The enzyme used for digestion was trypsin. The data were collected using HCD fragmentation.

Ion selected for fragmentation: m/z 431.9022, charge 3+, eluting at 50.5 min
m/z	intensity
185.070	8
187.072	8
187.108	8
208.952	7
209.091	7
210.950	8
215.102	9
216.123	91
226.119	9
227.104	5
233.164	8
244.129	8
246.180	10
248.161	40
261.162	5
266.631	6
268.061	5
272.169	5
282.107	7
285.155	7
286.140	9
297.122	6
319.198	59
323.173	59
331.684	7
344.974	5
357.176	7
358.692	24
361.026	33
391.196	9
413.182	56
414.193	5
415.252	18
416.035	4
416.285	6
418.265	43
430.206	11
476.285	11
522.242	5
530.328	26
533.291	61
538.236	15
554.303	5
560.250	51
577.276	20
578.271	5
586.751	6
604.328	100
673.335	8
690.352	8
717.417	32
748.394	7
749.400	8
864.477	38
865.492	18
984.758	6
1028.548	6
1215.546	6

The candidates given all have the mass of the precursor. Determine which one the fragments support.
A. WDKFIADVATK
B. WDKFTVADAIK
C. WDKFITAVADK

A - WDKFIADVATK. Number of matched b and y ions: 11 for A, 5 for B and 7 for C.

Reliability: secure
Peak labels:
248.16,y(2) +TK
319.20,y(3) +A
418.27,y(4) +V
533.29,y(5) +D
604.33,y(6) +A
717.42,y(7) +I
864.48,y(8) +F
554.30,y(10) 2+ +DK
430.21,b(3) +WDK
577.28,b(4) +F
690.35,b(5) +I
413.18,b(3)-NH3
560.25,b(4)-NH3
673.34,b(5)-NH3
187.07,int. AD
187.11,int. DV-CO
215.10,int. DV
244.13,int. DK
286.14,int. ADV
357.18,int. ADVA
391.20,int. DKF